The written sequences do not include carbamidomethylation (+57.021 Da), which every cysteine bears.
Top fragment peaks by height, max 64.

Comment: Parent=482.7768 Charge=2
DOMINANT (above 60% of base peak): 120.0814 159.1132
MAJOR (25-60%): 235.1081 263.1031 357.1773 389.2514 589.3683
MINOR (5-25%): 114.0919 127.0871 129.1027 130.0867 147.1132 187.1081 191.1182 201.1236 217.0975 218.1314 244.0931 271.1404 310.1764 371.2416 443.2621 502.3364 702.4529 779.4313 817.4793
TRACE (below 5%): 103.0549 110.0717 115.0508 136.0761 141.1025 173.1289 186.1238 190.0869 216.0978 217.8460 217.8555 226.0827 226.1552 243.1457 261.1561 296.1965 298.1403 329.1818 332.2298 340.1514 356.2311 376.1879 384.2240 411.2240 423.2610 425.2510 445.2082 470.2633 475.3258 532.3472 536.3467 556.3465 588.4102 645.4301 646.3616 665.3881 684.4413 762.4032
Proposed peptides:
1. FDISLK(+114.04)K (99%)
Modified residues: a diglycine remnant of ubiquitin on K6 | Calculated monoisotopic mass: 963.5389 Da | Intensity explained: 55% | Cleavages seen: 6 of 6 | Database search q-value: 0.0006 | Source protein: Signal peptide peptidase (HM13, Q8TCT9) | Species: Homo sapiens
Peak identities: y1 +K at 147.1132 | y2 +K(+114.04) at 389.2514 | y3 +L at 502.3364 | y4 +S at 589.3683 | y5 +I at 702.4529 | y6 +D at 817.4793 | b2 +FD at 263.1031 | b3 +I at 376.1879 | y1-H2O at 129.1027 | y1-NH3 at 130.0867 | y2-H2O at 371.2416 | y5-H2O at 684.4413 | b4-H2O at 445.2082 | a2 at 235.1081 | internal IS-CO at 173.1289 | internal IS at 201.1236 | internal LK(+114.04) at 356.2311 | internal SLK(+114.04)-H2O at 425.2510 | internal SLK(+114.04) at 443.2621 | internal ISLK(+114.04) at 556.3465 | imm F at 120.0814

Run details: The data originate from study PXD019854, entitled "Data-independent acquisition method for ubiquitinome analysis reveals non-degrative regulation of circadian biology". Sample source (organism): Homo sapiens. Conditions of this sample: strain: U2OS; material: cells; treatment: MG132 (proteasome inhibitor); dose: 10 µM; time: 4 h; medium: DMEM with 10% fetal bovine serum; extract: diGly (K-ε-GG) antibody enrichment; fraction: pool P1. Digested with trypsin. Mass spectrometer: Q Exactive. Fragmentation method: HCD.